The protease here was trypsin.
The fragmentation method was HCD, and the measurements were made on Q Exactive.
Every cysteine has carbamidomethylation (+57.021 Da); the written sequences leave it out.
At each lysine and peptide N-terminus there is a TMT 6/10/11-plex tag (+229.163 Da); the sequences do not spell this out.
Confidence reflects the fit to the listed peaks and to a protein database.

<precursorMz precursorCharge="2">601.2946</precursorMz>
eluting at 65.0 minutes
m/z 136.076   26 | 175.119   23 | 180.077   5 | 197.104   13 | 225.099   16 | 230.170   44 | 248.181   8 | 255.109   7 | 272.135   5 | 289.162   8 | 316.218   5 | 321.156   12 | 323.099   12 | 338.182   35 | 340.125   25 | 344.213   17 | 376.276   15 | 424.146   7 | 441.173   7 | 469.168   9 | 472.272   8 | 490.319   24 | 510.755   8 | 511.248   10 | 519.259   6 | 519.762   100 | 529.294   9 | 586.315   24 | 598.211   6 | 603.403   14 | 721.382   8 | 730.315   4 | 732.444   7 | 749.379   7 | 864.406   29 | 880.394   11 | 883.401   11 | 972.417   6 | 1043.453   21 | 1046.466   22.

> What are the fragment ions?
{"338.182": "y2 +RY", "730.315": "y6", "344.213": "b1 +N", "472.272": "b2 +Q", "529.294": "b3 +G", "586.315": "b4 +G", "749.379": "b5 +Y", "864.406": "b6 +D", "510.755": "b7++ +R", "321.156": "y2-NH3", "316.218": "a1", "721.382": "a5", "136.076": "imm(Y)", "230.170": "intact tag"}

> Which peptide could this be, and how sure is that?
NQGGYDRY
Assignment confidence: very strong, 99%
Close rivals: none

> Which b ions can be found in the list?
b1, b2, b3, b4, b5, b6 and b7.

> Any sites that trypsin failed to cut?
Yes: after R7 (1 in all).